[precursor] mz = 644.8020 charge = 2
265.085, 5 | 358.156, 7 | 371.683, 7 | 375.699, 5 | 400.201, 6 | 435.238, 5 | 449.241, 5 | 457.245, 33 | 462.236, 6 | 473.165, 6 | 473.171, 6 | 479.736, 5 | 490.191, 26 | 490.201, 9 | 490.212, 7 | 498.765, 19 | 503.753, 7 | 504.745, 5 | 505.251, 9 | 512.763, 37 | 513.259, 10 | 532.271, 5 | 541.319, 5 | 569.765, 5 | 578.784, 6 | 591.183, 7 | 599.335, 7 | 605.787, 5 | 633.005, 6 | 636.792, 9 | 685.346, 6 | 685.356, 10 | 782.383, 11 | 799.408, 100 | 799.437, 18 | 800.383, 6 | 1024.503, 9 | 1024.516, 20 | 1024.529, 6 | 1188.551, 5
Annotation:
- y(2) +MD, 265.085
- y(4) +PQ, 490.201
- b(5), 541.319
- b(7) +GS, 685.356
- b(8) +N, 799.408
- b(8)^2, 400.201
- b(10) +PQ, 1024.516
- b(10)^2, 512.763
- y(4)-NH3, 473.171
- b(8)-NH3, 782.383
- b(10)-H2O^2, 503.753
- b(11)-NH3^2, 569.765
Sequence: TPVRSGSNPQMD (prob. 90%)
Modified residues: none
Elemental formula: C51H85N17O20S
Error: +1.3 ppm
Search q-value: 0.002
Source protein: Islet amyloid polypeptide (Iapp, P12968)
Protein positions: 24-35
Organism: Mus musculus
Measured neutral mass: 1287.589 Da

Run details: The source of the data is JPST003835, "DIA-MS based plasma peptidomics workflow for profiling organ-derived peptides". The sample was obtained from Mus musculus. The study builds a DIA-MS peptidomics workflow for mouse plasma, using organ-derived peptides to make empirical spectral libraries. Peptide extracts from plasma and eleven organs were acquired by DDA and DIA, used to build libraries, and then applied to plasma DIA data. Conditions of this sample: material: pancreas; extract: endogenous peptide extract. Digestion enzyme: none used. MS used: timsTOF HT.